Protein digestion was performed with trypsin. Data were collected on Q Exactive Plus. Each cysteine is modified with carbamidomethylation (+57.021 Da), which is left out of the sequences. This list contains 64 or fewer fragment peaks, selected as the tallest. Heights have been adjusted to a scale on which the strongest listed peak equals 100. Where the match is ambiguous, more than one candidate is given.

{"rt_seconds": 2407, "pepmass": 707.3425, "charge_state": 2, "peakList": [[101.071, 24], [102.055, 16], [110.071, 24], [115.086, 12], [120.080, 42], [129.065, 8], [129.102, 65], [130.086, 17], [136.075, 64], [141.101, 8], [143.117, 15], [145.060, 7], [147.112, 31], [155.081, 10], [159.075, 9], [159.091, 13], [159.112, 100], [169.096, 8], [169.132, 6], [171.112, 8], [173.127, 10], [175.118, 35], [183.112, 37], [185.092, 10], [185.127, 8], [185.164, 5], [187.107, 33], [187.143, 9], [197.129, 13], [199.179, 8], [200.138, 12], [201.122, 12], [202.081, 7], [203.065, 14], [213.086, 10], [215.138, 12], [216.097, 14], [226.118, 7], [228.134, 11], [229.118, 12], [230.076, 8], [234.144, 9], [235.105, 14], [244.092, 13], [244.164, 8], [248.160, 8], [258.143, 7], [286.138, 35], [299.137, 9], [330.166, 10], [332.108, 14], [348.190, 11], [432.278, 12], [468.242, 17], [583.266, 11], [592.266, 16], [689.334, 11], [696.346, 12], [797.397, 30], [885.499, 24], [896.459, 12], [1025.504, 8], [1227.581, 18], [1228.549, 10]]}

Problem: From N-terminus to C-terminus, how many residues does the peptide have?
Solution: 13 residues long.

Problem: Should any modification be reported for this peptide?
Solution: Negative.

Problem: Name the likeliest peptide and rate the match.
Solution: SVSDEVTLDYASK, confident

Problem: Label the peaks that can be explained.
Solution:
102.055  E immonium
129.102  y1-18
130.086  y1-17
136.075  Y immonium
147.112  y1
159.112  a2
169.096  b2-18
187.107  b2
234.144  y2
330.166  int EVT
332.108  int SDE
468.242  y4
583.266  y5
696.346  y6
797.397  y7
896.459  y8
1025.504  y9
1227.581  y11

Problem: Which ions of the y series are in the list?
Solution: y1, y2, y4, y5, y6, y7, y8, y9 and y11.

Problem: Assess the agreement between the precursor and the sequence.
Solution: +2.4 ppm, based on a calculated m/z of 707.3408.